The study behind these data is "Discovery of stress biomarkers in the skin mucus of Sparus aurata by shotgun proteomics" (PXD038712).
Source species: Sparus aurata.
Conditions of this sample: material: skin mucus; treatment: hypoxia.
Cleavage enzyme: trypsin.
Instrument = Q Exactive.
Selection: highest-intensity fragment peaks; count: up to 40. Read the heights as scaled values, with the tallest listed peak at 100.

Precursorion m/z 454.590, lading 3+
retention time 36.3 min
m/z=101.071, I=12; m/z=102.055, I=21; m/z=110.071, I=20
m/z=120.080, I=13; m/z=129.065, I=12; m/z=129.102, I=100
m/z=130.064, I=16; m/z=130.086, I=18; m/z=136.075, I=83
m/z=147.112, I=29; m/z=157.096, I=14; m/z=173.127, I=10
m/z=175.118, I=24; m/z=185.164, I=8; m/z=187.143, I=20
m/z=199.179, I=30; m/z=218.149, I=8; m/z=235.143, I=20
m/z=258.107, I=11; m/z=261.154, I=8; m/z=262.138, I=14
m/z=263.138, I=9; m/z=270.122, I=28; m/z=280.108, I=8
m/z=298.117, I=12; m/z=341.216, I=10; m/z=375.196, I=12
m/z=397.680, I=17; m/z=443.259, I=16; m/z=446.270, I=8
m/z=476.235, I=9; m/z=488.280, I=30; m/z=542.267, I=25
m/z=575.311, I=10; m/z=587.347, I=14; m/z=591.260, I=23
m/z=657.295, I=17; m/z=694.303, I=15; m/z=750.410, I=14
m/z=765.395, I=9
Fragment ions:
147.112	y1
218.149	y2
443.259	y4
765.395	y7
129.102	y1-H2O
130.086	y1-NH3
199.179	a2
101.071	Q immonium
102.055	E immonium
110.071	H immonium
Candidate sequences:
* IIAGELANHPQAK (90%)
Modifications: none
Molecular formula: C60H100N18O18
Intensity explained: 34%
Bonds covered: 4 of 12
Protein match: Sec1 family domain containing 2 (SCFD2, A0A671YBJ3)
Protein's organism: Sparus aurata
Precursor neutral mass: 1360.748 Da
Order taken from the database: I1-L6, A7-H9, P10-Q11